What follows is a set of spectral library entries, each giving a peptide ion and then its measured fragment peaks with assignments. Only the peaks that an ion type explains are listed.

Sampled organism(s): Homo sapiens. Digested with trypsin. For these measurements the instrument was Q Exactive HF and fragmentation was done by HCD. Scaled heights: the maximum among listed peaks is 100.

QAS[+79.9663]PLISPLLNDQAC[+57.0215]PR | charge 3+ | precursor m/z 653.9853
1) 175.120 11 (y1)
2) 183.150 18 (internal PL-CO)
3) 211.145 14 (internal PL)
4) 272.173 38 (y2)
5) 432.204 23 (y3)
6) 503.242 29 (y4)
7) 577.240 13 (b5)
8) 592.300 17 (y10++)
9) 592.347 19 (b6-H3PO4)
10) 614.273 10 (y5-NH3)
11) 631.300 37 (y5)
12) 679.379 18 (b7-H3PO4)
13) 690.324 12 (b6)
14) 746.329 40 (y6)
15) 759.347 33 (b7-H2O)
16) 843.342 15 (y7-NH3)
17) 860.372 100 (y7)
18) 889.518 11 (b9-H3PO4)
19) 956.427 9 (y8-NH3)
20) 973.457 42 (y8)
21) 987.493 15 (b9)
22) 1086.539 15 (y9)
Certainty: very strong

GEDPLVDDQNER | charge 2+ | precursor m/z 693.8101
1) 158.093 11 (y1-NH3)
2) 159.077 16 (a2)
3) 175.119 98 (y1)
4) 183.149 52 (internal PL-CO)
5) 185.092 9 (internal DP-CO)
6) 187.071 25 (b2)
7) 211.144 40 (internal PL)
8) 213.087 13 (internal DP)
9) 286.150 15 (y2-H2O)
10) 302.098 16 (b3)
11) 310.211 10 (internal PLV)
12) 326.171 21 (internal DPL)
13) 399.153 15 (b4)
14) 401.178 15 (y3-NH3)
15) 425.239 10 (internal DPLV)
16) 543.264 28 (y9++)
17) 546.263 24 (y4)
18) 611.306 9 (b6)
19) 661.289 36 (y5)
20) 776.316 100 (y6)
21) 875.383 94 (y7)
22) 988.468 33 (y8)
23) 1085.519 33 (y9)
24) 1200.552 8 (y10)
Certainty: very strong

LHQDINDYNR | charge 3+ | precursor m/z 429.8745
1) 110.072 94 (imm H)
2) 112.087 10 (imm R-NH3)
3) 136.076 80 (imm Y)
4) 158.093 15 (y1-NH3)
5) 175.119 100 (y1)
6) 251.150 38 (b2)
7) 272.136 12 (y2-NH3)
8) 289.161 17 (y2)
9) 379.208 10 (b3)
10) 452.224 32 (y3)
11) 494.236 38 (b4)
12) 567.248 16 (y4)
13) 664.274 11 (y5-NH3)
14) 681.298 13 (y5)
Certainty: very strong